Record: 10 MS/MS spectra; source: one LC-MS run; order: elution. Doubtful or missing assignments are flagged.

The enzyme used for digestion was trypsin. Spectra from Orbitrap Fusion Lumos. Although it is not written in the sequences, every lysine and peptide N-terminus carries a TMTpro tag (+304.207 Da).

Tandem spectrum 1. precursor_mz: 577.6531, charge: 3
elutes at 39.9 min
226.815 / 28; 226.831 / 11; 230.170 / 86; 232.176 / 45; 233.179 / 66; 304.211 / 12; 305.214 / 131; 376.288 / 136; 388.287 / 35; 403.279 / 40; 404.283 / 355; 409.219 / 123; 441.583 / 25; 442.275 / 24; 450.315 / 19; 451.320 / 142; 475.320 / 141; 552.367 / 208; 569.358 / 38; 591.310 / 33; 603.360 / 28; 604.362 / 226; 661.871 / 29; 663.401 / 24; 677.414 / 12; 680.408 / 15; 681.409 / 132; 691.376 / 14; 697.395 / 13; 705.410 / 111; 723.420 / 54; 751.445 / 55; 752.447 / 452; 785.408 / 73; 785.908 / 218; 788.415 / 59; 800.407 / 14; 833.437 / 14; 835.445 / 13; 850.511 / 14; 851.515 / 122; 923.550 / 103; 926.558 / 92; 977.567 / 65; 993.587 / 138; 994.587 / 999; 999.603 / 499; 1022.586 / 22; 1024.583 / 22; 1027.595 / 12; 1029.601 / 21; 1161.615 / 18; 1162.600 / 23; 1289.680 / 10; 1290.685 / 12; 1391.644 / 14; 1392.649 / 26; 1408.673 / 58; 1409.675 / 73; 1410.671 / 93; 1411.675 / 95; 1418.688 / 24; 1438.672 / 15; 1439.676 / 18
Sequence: HEGFKDAYR
Estimated confidence: probable
PTMs: only the fixed ones
Matched intensity: 10%
Precursor neutral mass: 1729.937 Da
Fragment ions: [(305.214, "intact tag"), (409.219, "y3"), (442.275, "b1"), (604.362, "b5++"), (661.871, "b6++"), (697.395, "b7++"), (1289.680, "y8"), (1290.685, "y8 isotope")]

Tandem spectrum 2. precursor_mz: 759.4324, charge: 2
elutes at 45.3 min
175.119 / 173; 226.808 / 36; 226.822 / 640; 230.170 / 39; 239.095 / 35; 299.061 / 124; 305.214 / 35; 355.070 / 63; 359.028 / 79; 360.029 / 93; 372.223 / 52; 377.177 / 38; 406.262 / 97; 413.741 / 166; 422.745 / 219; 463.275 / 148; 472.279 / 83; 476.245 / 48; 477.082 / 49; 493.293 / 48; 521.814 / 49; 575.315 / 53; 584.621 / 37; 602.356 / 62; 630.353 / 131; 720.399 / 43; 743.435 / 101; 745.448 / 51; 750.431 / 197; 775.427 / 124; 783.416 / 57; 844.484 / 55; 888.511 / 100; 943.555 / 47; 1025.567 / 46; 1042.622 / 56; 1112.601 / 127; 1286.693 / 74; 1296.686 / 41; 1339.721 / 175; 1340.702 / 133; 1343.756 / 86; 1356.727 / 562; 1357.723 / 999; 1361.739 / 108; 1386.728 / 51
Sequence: TSHITVVVSDR
Estimated confidence: confident
PTMs: only the fixed ones
Matched intensity: 39%
Precursor neutral mass: 1516.850 Da
Fragment ions: [(175.119, "y1"), (305.214, "intact tag"), (377.177, "y3"), (406.262, "b1"), (413.741, "b5-H2O++"), (422.745, "b5++"), (463.275, "b6-H2O++"), (472.279, "b6++"), (476.245, "y4"), (493.293, "b2"), (521.814, "b7++"), (575.315, "y5"), (602.356, "a3"), (630.353, "b3"), (743.435, "b4"), (750.431, "parent-H2O++"), (775.427, "y7"), (844.484, "b5"), (888.511, "y8"), (943.555, "b6"), (1025.567, "y9"), (1042.622, "b7"), (1112.601, "y10"), (1343.756, "b10")]

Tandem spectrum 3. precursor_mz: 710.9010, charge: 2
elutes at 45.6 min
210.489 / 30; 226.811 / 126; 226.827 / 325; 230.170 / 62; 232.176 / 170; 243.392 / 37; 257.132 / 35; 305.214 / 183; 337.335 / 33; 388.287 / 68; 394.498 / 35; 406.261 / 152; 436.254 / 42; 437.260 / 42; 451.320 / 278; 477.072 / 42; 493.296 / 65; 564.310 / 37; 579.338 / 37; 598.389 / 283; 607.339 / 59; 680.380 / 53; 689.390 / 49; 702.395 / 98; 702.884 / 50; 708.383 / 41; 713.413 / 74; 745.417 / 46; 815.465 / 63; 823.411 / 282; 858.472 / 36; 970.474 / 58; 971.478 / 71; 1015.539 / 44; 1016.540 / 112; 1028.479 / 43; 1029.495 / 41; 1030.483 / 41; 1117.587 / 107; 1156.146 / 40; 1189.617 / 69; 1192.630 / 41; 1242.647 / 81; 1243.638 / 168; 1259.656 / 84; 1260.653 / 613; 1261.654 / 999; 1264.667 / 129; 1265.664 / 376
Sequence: TSNTDFK
Estimated confidence: confident
PTMs: only the fixed ones
Matched intensity: 28%
Precursor neutral mass: 1419.787 Da
Fragment ions: [(305.214, "intact tag"), (406.261, "b1"), (451.320, "y1"), (493.296, "b2"), (579.338, "a3"), (598.389, "y2"), (607.339, "b3"), (702.395, "parent-NH3++"), (708.383, "b4"), (713.413, "y3"), (823.411, "b5"), (970.474, "b6"), (971.478, "b6 isotope"), (1015.539, "y6")]

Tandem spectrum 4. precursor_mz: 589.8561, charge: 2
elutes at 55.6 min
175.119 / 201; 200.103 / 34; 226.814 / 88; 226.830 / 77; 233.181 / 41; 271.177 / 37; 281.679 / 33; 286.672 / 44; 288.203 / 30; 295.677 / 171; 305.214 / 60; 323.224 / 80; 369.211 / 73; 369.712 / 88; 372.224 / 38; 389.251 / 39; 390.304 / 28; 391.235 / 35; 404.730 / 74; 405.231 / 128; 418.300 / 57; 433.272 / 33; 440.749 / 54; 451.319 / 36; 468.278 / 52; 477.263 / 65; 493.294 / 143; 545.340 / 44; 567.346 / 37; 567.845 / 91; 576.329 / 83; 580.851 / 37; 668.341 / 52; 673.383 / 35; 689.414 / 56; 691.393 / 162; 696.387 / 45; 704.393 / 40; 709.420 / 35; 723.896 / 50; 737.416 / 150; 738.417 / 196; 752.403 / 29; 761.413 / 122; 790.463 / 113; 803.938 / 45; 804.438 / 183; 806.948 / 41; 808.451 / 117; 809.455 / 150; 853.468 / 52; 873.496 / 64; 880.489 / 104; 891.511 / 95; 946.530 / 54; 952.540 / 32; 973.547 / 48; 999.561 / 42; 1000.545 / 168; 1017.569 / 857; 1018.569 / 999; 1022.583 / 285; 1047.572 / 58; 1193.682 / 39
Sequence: IGDTVTIR
Estimated confidence: confident
PTMs: only the fixed ones
Matched intensity: 18%
Precursor neutral mass: 1177.698 Da
Fragment ions: [(175.119, "y1"), (271.177, "y2-NH3"), (286.672, "y5-NH3++"), (288.203, "y2"), (305.214, "intact tag"), (372.224, "y3-NH3"), (389.251, "y3"), (390.304, "a1"), (418.300, "b1"), (580.851, "parent-H2O++"), (673.383, "b4-H2O"), (691.393, "b4"), (704.393, "y6"), (761.413, "y7"), (790.463, "b5"), (873.496, "b6-H2O"), (891.511, "b6")]

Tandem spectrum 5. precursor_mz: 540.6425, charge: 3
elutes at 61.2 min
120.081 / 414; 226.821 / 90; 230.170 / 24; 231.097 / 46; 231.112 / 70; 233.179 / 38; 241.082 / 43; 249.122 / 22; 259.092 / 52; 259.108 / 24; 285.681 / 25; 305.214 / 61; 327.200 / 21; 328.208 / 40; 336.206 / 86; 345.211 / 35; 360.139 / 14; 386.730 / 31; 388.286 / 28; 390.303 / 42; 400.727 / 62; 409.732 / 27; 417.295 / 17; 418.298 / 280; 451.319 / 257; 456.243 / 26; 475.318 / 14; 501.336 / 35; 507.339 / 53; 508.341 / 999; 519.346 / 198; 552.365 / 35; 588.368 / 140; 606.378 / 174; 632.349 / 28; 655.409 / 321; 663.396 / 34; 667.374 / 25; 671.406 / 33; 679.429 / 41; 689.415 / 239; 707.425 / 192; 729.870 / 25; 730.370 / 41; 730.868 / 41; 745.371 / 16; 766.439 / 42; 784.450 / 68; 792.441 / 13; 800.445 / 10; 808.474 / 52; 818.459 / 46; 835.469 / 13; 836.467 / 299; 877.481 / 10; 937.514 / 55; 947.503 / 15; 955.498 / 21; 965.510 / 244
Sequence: LTSTEEFGK
Estimated confidence: confident
PTMs: only the fixed ones
Matched intensity: 81%
Precursor neutral mass: 1618.906 Da
Fragment ions: [(120.081, "imm F"), (231.097, "internal TE"), (241.082, "internal EE-H2O"), (259.092, "internal EE"), (305.214, "intact tag"), (328.208, "y3++"), (360.139, "internal TEE"), (390.303, "a1"), (418.298, "b1"), (451.319, "y1"), (501.336, "b2-H2O"), (508.341, "y2"), (519.346, "b2"), (588.368, "b3-H2O"), (606.378, "b3"), (655.409, "y3"), (679.429, "a4"), (689.415, "b4-H2O"), (707.425, "b4"), (766.439, "y4-H2O"), (784.450, "y4"), (808.474, "a5"), (818.459, "b5-H2O"), (836.467, "b5"), (937.514, "a6"), (947.503, "b6-H2O"), (965.510, "b6")]

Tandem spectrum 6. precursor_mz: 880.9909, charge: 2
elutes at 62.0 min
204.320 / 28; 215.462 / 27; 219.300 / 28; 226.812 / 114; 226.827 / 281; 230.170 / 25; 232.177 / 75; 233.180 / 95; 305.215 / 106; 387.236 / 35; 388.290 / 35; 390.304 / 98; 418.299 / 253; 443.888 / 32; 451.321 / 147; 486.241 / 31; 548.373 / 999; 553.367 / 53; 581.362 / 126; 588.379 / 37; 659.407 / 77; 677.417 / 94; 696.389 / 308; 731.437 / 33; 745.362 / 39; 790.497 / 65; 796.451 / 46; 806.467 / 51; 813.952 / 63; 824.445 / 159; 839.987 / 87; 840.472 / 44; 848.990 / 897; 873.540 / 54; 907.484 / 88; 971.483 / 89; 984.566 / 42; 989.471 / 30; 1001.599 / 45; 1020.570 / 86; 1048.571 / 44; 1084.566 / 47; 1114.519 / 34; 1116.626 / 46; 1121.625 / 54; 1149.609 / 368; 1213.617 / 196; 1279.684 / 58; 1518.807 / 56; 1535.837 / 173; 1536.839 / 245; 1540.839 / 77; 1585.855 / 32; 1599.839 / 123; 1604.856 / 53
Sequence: LYDQM[Oxidation]LEPK
Estimated confidence: confident
PTMs: oxidation on M5
Matched intensity: 69%
Precursor neutral mass: 1759.967 Da
Fragment ions: [(305.215, "intact tag"), (387.236, "y4-NH3++"), (390.304, "a1"), (418.299, "b1"), (451.321, "y1"), (548.373, "y2"), (553.367, "a2"), (581.362, "b2"), (659.407, "y3-H2O"), (677.417, "y3"), (696.389, "b3"), (790.497, "y4"), (796.451, "a4"), (824.445, "b4"), (848.990, "parent-CH4SO++"), (873.540, "y5-CH4SO"), (907.484, "b5-CH4SO"), (971.483, "b5"), (1001.599, "y6-CH4SO"), (1020.570, "b6-CH4SO"), (1048.571, "y6-NH3"), (1084.566, "b6"), (1116.626, "y7-CH4SO"), (1149.609, "b7-CH4SO"), (1213.617, "b7"), (1279.684, "y8-CH4SO")]

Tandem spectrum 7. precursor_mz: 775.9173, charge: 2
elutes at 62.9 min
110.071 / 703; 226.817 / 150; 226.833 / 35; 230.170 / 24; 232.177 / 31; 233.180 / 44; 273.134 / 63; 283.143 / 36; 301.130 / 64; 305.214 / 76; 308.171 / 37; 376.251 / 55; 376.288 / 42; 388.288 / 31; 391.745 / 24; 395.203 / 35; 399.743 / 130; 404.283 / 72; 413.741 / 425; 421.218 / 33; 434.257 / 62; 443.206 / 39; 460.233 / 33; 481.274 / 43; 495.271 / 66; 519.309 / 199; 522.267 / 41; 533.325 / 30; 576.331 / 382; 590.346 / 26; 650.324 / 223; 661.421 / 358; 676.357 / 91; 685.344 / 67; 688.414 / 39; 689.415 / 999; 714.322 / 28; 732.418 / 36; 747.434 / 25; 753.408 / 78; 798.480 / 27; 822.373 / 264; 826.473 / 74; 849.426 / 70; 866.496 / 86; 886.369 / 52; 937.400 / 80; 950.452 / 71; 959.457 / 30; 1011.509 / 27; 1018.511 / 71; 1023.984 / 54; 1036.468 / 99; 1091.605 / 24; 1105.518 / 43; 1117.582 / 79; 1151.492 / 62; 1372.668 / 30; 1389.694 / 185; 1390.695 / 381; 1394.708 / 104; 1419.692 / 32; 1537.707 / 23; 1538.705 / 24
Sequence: EVGYLPQPMGR
Estimated confidence: probable
PTMs: only the fixed ones
Matched intensity: 10%
Precursor neutral mass: 1549.820 Da
Fragment ions: [(305.214, "intact tag"), (434.257, "b1"), (443.206, "y4-NH3"), (460.233, "y4"), (533.325, "b2"), (590.346, "b3"), (685.344, "y6"), (753.408, "b4"), (866.496, "b5"), (1018.511, "y9"), (1091.605, "b7"), (1117.582, "y10")]
Probable co-eluting peptide: VDGLHYFSDNKDVDGDQTYM[Oxidation]R, charge 4, m/z 775.63; its peaks: b2 519.309, b3 576.331, b4 689.415, y5 714.322, b5 826.473, y7 886.369

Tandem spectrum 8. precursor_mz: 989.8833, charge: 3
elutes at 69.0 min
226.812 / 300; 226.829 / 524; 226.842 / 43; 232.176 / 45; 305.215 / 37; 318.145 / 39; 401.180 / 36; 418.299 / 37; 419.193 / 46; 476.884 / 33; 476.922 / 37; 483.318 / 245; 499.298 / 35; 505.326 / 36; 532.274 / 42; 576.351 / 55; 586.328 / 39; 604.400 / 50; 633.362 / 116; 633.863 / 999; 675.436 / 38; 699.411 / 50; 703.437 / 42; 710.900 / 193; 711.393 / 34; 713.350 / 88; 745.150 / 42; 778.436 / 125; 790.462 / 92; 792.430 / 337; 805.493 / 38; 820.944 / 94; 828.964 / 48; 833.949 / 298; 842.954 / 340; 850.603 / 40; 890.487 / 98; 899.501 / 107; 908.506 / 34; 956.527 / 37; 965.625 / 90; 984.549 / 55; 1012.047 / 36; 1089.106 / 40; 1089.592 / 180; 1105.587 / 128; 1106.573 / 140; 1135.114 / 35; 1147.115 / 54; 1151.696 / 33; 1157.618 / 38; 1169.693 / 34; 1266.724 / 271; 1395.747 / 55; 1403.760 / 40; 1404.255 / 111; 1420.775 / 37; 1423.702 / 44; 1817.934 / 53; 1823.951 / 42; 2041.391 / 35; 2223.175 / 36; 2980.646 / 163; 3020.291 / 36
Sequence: TVVADGVGQGYKEVQEISPNLR
Estimated confidence: probable
PTMs: only the fixed ones
Matched intensity: 12%
Precursor neutral mass: 2966.628 Da
Fragment ions: [(305.215, "intact tag"), (499.298, "y4"), (505.326, "b2"), (586.328, "y5"), (604.400, "b3"), (675.436, "b4"), (699.411, "y6"), (790.462, "b5"), (890.487, "y12++"), (956.527, "y8"), (1089.592, "y17++"), (1135.114, "b16++"), (1147.115, "y18++")]

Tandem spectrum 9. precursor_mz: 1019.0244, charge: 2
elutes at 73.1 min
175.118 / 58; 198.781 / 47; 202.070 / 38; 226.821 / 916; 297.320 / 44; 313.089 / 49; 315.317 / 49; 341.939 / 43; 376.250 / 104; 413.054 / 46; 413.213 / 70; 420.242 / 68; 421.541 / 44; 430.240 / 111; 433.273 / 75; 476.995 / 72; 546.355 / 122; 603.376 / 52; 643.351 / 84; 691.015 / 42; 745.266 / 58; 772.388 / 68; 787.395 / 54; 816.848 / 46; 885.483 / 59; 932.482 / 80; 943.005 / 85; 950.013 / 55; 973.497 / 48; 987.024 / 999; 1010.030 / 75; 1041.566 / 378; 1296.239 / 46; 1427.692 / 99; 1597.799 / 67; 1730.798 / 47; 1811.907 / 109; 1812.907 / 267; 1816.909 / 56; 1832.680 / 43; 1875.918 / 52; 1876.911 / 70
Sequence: AGLGM[Oxidation]MDGVLENVPSAR
Estimated confidence: possible
Not ruled out: AGLGMM[Oxidation]DGVLENVPSAR [possible]
Precursor neutral mass: 2036.034 Da
Fragment ions for the leading candidate: [(175.118, "y1"), (376.250, "b1"), (413.213, "y4-NH3"), (430.240, "y4"), (433.273, "b2"), (546.355, "b3"), (603.376, "b4"), (643.351, "y6"), (772.388, "y7"), (885.483, "y8"), (932.482, "b7-CH4SO"), (987.024, "parent-CH4SO++"), (1041.566, "y10"), (1427.692, "y14-CH4SO"), (1597.799, "y16-CH4SO")]

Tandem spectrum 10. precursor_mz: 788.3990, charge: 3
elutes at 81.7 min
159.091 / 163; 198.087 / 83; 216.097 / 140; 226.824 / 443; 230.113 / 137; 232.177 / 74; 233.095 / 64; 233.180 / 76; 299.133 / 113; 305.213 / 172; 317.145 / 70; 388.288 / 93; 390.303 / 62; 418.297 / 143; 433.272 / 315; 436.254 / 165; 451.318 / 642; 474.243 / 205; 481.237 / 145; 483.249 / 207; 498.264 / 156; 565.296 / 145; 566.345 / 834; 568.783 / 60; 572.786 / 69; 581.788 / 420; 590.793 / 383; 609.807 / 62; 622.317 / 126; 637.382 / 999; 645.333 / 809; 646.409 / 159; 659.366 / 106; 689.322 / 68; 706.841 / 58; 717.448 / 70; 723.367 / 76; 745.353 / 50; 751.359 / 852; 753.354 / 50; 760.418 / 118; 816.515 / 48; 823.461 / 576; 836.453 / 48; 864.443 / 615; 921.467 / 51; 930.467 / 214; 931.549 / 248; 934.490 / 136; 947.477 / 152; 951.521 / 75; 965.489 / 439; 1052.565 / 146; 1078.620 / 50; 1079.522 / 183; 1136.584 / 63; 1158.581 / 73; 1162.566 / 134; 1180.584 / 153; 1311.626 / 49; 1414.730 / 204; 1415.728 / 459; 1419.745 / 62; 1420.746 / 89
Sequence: MEGELTNTMTQWADK
Estimated confidence: confident
PTMs: only the fixed ones
Matched intensity: 54%
Precursor neutral mass: 2362.175 Da
Fragment ions: [(159.091, "imm W"), (198.087, "internal TN-H2O"), (216.097, "internal TN"), (230.113, "internal TQ"), (233.095, "internal TM"), (299.133, "internal TNT-H2O"), (305.213, "intact tag"), (317.145, "internal TNT"), (436.254, "b1"), (451.318, "y1"), (565.296, "b2"), (566.345, "y2"), (622.317, "b3"), (637.382, "y3"), (723.367, "a4"), (751.359, "b4"), (823.461, "y4"), (836.453, "a5"), (864.443, "b5"), (934.490, "y5-NH3"), (947.477, "b6-H2O"), (951.521, "y5"), (965.489, "b6"), (1052.565, "y6"), (1162.566, "b8-H2O"), (1180.584, "b8"), (1311.626, "b9")]
Probable co-eluting peptide: ILDAVDFPPER, charge 2, m/z 788.44; its peaks: y4 498.264, y5 645.333, b3 646.409, b4 717.448, b5 816.515, y8 930.467, y10 1158.581